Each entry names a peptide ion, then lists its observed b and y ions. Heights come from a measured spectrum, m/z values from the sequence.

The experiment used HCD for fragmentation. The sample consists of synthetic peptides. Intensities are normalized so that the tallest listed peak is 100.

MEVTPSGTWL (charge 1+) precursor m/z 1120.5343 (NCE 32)
261.090 <39> <b(2)+>; 318.181 <15> <y(2)+>; 360.159 <17> <b(3)+>; 419.229 <3> <y(3)+>; 461.206 <16> <b(4)+>; 476.250 <2> <y(4)+>; 558.259 <1> <b(5)+>; 563.282 <2> <y(5)+>
660.335 <100> <y(6)+>; 702.313 <5> <b(7)+>; 761.383 <18> <y(7)+>; 803.360 <6> <b(8)+>

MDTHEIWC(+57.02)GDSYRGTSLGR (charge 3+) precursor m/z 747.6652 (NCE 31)
175.119 <26> <y(1)+>; 247.075 <12> <b(2)+>; 432.257 <4> <y(4)+>; 485.181 <19> <b(4)+>; 498.765 <65> <y(9)++>; 584.789 <7> <y(11)++>; 590.326 <7> <y(6)+>; 614.224 <39> <b(5)+>
664.804 <33> <y(12)++>; 727.308 <21> <b(6)+>; 757.844 <98> <y(13)++>; 814.386 <100> <y(14)++>; 878.907 <98> <y(15)++>; 913.387 <6> <b(7)+>; 947.437 <18> <y(16)++>; 997.961 <7> <y(17)++>
1055.474 <8> <y(18)++>

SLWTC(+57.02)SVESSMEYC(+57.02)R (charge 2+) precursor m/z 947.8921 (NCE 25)
175.119 <11> <y(1)+>; 201.123 <12> <b(2)+>; 335.150 <21> <y(2)+>; 387.203 <28> <b(3)+>; 488.250 <28> <b(4)+>; 498.213 <31> <y(3)+>; 627.255 <28> <y(4)+>; 648.281 <10> <b(5)+>
704.271 <12> <y(11)++>; 735.313 <5> <b(6)+>; 754.794 <17> <y(12)++>; 758.296 <22> <y(5)+>; 834.381 <5> <b(7)+>; 845.328 <38> <y(6)+>; 847.834 <76> <y(13)++>; 904.376 <5> <y(14)++>
932.360 <82> <y(7)+>; 963.424 <12> <b(8)+>; 1050.456 <4> <b(9)+>; 1061.403 <100> <y(8)+>; 1160.471 <36> <y(9)+>; 1247.503 <65> <y(10)+>; 1407.534 <41> <y(11)+>; 1508.581 <26> <y(12)+>

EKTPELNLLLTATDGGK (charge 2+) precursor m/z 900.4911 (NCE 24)
147.113 <6> <y(1)+>; 258.145 <27> <b(2)+>; 261.156 <18> <y(3)+>; 359.193 <50> <b(3)+>; 376.183 <5> <y(4)+>; 477.230 <4> <y(5)+>; 548.267 <10> <y(6)+>; 649.315 <24> <y(7)+>
698.372 <6> <b(6)+>; 721.398 <25> <y(14)++>; 762.399 <17> <y(8)+>; 771.922 <39> <y(15)++>; 812.415 <5> <b(7)+>; 835.970 <12> <y(16)++>; 875.483 <22> <y(9)+>; 988.567 <9> <y(10)+>
1038.583 <7> <b(9)+>; 1102.610 <18> <y(11)+>; 1215.694 <12> <y(12)+>; 1441.790 <100> <y(14)+>; 1539.826 <7> <b(14)+>; 1542.837 <21> <y(15)+>

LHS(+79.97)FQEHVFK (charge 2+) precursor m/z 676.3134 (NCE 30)
147.113 <20> <y(1)+>; 251.150 <100> <b(2)+>; 294.181 <45> <y(2)+>; 393.250 <12> <y(3)+>; 418.149 <6> <b(3)+>; 480.192 <19> <b(7)++>; 529.726 <15> <b(8)++>; 530.309 <14> <y(4)+>
603.261 <11> <b(9)++>; 619.771 <57> <y(9)++>; 659.351 <15> <y(5)+>; 693.276 <5> <b(5)+>; 787.410 <8> <y(6)+>; 822.318 <5> <b(6)+>; 934.478 <27> <y(7)+>; 959.377 <8> <b(7)+>
1058.446 <7> <b(8)+>; 1101.476 <39> <y(8)+>

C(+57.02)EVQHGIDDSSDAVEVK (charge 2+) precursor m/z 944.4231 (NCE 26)
246.181 <100> <y(2)+>; 290.081 <67> <b(2)+>; 375.224 <67> <y(3)+>; 389.149 <67> <b(3)+>; 545.329 <67> <y(5)+>; 654.266 <67> <b(5)+>; 686.323 <67> <y(13)++>; 707.781 <67> <b(13)++>
799.886 <67> <y(15)++>; 821.836 <67> <b(15)++>; 824.372 <33> <b(7)+>; 1054.426 <33> <b(9)+>; 1064.474 <67> <y(10)+>; 1234.580 <100> <y(12)+>; 1343.517 <33> <b(12)+>; 1371.639 <100> <y(13)+>
1513.622 <67> <b(14)+>; 1642.665 <67> <b(15)+>

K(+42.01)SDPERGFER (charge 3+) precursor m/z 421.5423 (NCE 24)
175.119 <3> <y(1)+>; 258.145 <6> <b(2)+>; 332.680 <3> <y(5)++>; 373.172 <12> <b(3)+>; 445.728 <100> <y(7)++>; 503.241 <32> <y(8)++>; 508.251 <3> <y(4)+>; 546.757 <81> <y(9)++>

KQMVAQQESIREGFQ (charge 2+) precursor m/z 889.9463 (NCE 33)
147.076 <59> <y(1)+>; 257.161 <38> <b(2)+>; 294.145 <10> <y(2)+>; 351.166 <3> <y(3)+>; 388.201 <40> <b(3)+>; 480.209 <5> <y(4)+>; 487.270 <37> <b(4)+>; 558.307 <24> <b(5)+>
636.310 <38> <y(5)+>; 650.346 <5> <b(11)++>; 686.365 <10> <b(6)+>; 714.867 <6> <b(12)++>; 743.378 <10> <b(13)++>; 749.394 <14> <y(6)+>; 814.424 <5> <b(7)+>; 816.912 <32> <b(14)++>
836.426 <52> <y(7)+>; 943.467 <6> <b(8)+>; 965.469 <46> <y(8)+>; 1093.527 <46> <y(9)+>; 1143.583 <3> <b(10)+>; 1221.586 <46> <y(10)+>; 1292.623 <100> <y(11)+>; 1391.691 <30> <y(12)+>
1522.732 <24> <y(13)+>

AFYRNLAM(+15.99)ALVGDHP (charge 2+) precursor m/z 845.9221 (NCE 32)
116.071 <27> <y(1)+>; 219.113 <6> <b(2)+>; 253.130 <65> <y(2)+>; 368.156 <8> <y(3)+>; 418.724 <6> <b(7)++>; 425.178 <48> <y(4)+>; 492.242 <50> <b(8)++>; 524.246 <23> <y(5)+>
527.761 <48> <b(9)++>; 538.277 <10> <b(4)+>; 584.303 <12> <b(10)++>; 637.330 <8> <y(6)+>; 652.320 <10> <b(5)+>; 708.367 <10> <y(7)+>; 765.404 <100> <b(6)+>; 788.390 <71> <b(14)++>
836.441 <27> <b(7)+>; 926.440 <8> <y(9)+>; 983.477 <15> <b(8)+>; 1054.514 <40> <b(9)+>; 1167.598 <44> <b(10)+>; 1266.666 <42> <b(11)+>; 1323.688 <15> <b(12)+>; 1438.715 <100> <b(13)+>

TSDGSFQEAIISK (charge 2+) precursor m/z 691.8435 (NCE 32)
147.113 <21> <y(1)+>; 189.087 <56> <b(2)+>; 234.145 <100> <y(2)+>; 304.114 <14> <b(3)+>; 347.229 <76> <y(3)+>; 361.135 <7> <b(4)+>; 394.729 <1> <y(7)++>; 448.167 <6> <b(5)+>
460.313 <29> <y(4)+>; 468.263 <5> <y(8)++>; 511.779 <1> <y(9)++>; 531.350 <31> <y(5)+>; 595.236 <2> <b(6)+>; 597.804 <1> <y(11)++>; 660.393 <42> <y(6)+>; 723.294 <2> <b(7)+>
788.451 <38> <y(7)+>; 852.337 <2> <b(8)+>; 923.374 <4> <b(9)+>; 935.520 <38> <y(8)+>; 1022.552 <17> <y(9)+>; 1036.458 <2> <b(10)+>; 1079.573 <31> <y(10)+>; 1194.600 <36> <y(11)+>
1281.632 <5> <y(12)+>

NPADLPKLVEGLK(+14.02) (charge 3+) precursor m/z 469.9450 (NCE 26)
161.128 <4> <y(1)+>; 212.103 <6> <b(2)+>; 280.176 <2> <y(5)++>; 283.140 <2> <b(3)+>; 331.234 <14> <y(3)+>; 336.718 <5> <y(6)++>; 398.167 <2> <b(4)+>; 400.766 <3> <y(7)++>
449.292 <100> <y(8)++>; 460.277 <34> <y(4)+>; 505.834 <15> <y(9)++>; 511.251 <3> <b(5)+>; 559.345 <21> <y(5)+>; 563.348 <20> <y(10)++>; 598.866 <41> <y(11)++>; 647.392 <35> <y(12)++>
672.429 <20> <y(6)+>; 800.524 <3> <y(7)+>; 897.577 <8> <y(8)+>

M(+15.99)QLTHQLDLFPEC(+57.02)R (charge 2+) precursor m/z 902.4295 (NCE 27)
276.101 <25> <b(2)+>; 335.150 <25> <y(2)+>; 389.185 <25> <b(3)+>; 561.245 <100> <y(4)+>; 627.292 <25> <b(5)+>; 657.817 <38> <y(10)++>; 708.313 <50> <y(5)+>; 821.397 <38> <y(6)+>
868.435 <25> <b(7)+>; 936.424 <38> <y(7)+>; 983.461 <25> <b(8)+>; 1049.508 <50> <y(8)+>; 1096.546 <25> <b(9)+>; 1177.567 <50> <y(9)+>; 1243.614 <38> <b(10)+>; 1314.626 <38> <y(10)+>
1415.674 <25> <y(11)+>

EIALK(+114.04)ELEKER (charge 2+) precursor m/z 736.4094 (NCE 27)
175.119 <19> <y(1)+>; 243.134 <12> <b(2)+>; 304.162 <13> <y(2)+>; 314.171 <14> <b(3)+>; 432.257 <16> <y(3)+>; 523.285 <9> <y(7)++>; 561.299 <18> <y(4)+>; 579.828 <42> <y(8)++>
615.346 <100> <y(9)++>; 674.383 <12> <y(5)+>; 803.426 <41> <y(6)+>; 1045.564 <39> <y(7)+>; 1158.648 <24> <y(8)+>; 1229.685 <24> <y(9)+>